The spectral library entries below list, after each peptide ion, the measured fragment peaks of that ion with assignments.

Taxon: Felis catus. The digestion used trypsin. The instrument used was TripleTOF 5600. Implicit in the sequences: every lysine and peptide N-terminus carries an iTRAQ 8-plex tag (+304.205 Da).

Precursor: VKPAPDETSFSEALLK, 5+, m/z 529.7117
- 102.05	6.0 (E immonium)
- 129.10	5.2
- 139.09	12.1
- 141.10	19.8
- 143.10	25.8
- 145.10	24.2
- 147.11	10.8
- 149.12	9.6
- 161.11	5.6
- 163.11	4.6
- 169.10	6.7
- 171.08	4.8
- 185.09	8.1
- 189.09	6.4
- 199.07	7.9
- 201.18	49.1
- 203.18	23.1
- 205.19	18.4
- 207.11	12.7
- 213.09	24.1
- 215.12	5.3
- 217.08	16.7
- 217.10	7.1
- 219.19	31.4
- 221.19	13.9
- 223.20	12.0
- 235.11	7.2
- 245.08	4.8
- 288.12	10.4 (internal-SEA)
- 304.13	6.2
- 304.23	6.1
- 305.21	9.4
- 305.21	32.6 (cleaved tag)
- 314.14	4.0
- 342.13	20.7 (internal-PDE)
- 346.13	4.4
- 376.28	11.4 (a_1)
- 381.18	5.4 (internal-PAPD)
- 388.28	8.5
- 404.28	54.7 (b_1)
- 404.79	5.3
- 418.29	7.4
- 421.30	6.3
- 425.16	10.7
- 443.18	7.8 (internal-PDET)
- 451.32	100.0 (y_1)
- 461.30	16.8
- 512.20	4.2
- 532.37	7.2
- 564.40	49.8 (y_2)
- 601.39	5.1
- 618.39	5.9
- 677.46	4.3
- 677.49	5.1 (y_3)
- 700.47	5.8
- 836.58	82.1 (b_2)
- 976.67	10.7 (a_4)
- 1004.67	28.4 (b_4)
- 1216.75	17.4 (b_6)
- 1345.79	8.3 (b_7)
- 1428.83	5.0 (b_8-18)
- 1446.84	4.2 (b_8)
- 1515.84	10.1
- 1533.87	4.8 (b_9)
Chance of being right: 0.99